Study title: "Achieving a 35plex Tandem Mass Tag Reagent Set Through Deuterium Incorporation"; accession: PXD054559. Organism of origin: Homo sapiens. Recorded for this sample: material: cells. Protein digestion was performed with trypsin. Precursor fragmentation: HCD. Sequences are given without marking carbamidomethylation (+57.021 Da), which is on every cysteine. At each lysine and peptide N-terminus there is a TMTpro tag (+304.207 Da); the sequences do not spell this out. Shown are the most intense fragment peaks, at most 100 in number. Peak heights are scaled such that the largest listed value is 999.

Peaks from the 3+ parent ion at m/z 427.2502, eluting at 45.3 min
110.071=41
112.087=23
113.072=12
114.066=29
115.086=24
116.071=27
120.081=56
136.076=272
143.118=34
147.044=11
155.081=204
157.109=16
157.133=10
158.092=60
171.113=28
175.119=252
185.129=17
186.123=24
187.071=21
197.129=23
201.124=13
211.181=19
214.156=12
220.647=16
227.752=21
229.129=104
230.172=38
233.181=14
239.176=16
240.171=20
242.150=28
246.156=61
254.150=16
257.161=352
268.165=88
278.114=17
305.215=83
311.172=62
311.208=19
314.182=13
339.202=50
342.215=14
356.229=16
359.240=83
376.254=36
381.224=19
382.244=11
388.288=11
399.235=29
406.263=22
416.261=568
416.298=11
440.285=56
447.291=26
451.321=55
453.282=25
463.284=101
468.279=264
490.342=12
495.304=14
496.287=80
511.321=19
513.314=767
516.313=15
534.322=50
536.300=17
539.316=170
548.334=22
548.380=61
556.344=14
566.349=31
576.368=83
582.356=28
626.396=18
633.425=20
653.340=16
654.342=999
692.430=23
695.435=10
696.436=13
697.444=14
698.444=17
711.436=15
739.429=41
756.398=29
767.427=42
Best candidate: YADLPGIAR
P(correct): 99%
Chemical formula: C52[13C]7H95N13[15N]2O16; Calculated mass: 1278.7257 Da; Precursor mass error: +2.4 ppm; Bonds covered: 8 of 8; Taxon: Homo sapiens
Labelled peaks: 112.09 = imm. R-17; 136.08 = imm. Y; 143.12 = int(GI-28); 155.08 = int(PG); 157.11 = y1-18; 157.13 = int(IA-28); 158.09 = y1-17; 171.11 = int(GI); 175.12 = y1; 185.13 = int(IA); 187.07 = int(AD); 229.13 = y2-17; 242.15 = int(GIA); 246.16 = y2; 257.16 = y5(2+); 268.17 = int(LPG); 305.22 = whole tag; 339.20 = int(PGIA); 342.22 = y3-17; 359.24 = y3; 399.24 = y4-17; 416.26 = y4; 440.29 = a1; 468.28 = b1; 496.29 = y5-17; 511.32 = a2; 513.31 = y5; 539.32 = b2; 626.40 = y6; 654.34 = b3; 739.43 = a4; 767.43 = b4